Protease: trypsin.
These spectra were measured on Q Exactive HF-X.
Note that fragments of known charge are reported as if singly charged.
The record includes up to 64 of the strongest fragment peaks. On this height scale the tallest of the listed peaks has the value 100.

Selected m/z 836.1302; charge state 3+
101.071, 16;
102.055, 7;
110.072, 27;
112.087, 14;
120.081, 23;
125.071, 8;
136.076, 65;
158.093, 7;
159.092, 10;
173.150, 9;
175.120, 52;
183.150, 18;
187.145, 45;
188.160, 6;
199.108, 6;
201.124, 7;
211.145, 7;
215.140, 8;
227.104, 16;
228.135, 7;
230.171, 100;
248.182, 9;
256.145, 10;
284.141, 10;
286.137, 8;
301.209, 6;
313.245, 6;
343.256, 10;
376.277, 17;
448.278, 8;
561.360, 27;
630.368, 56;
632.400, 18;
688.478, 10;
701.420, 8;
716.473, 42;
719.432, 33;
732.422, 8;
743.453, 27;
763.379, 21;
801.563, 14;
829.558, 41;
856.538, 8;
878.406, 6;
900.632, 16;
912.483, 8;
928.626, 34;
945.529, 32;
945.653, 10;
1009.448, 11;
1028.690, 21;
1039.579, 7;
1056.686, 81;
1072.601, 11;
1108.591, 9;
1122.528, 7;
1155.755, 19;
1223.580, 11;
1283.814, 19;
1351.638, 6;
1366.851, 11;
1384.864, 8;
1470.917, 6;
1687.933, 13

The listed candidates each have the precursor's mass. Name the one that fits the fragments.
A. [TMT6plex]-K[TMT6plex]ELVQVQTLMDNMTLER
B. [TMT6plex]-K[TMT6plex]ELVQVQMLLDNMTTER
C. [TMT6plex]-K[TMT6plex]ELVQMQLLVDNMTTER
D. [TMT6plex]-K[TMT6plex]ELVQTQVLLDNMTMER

Candidate A. Matched fragment ions of the b and y series: 14 for A, 9 for B, 5 for C and 8 for D.

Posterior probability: 0.99
Fragment ions: cleaved tag (230.17), b5 (1056.69), y1 (175.12), b2 (716.47), b3 (829.56), b4 (928.63), a5 (1028.69), y6 (763.38), b6 (1155.76), b7 (1283.81), Imm-Q (101.07), a4 (900.63), a3 (801.56), Imm-R-NH3 (112.09), y8 (1009.45), y10 (1223.58), b8-H2O (1366.85), a2 (688.48), b8 (1384.86), y9 (1122.53), Imm-E (102.06), y1-NH3 (158.09), y11 (1351.64), y7 (878.41)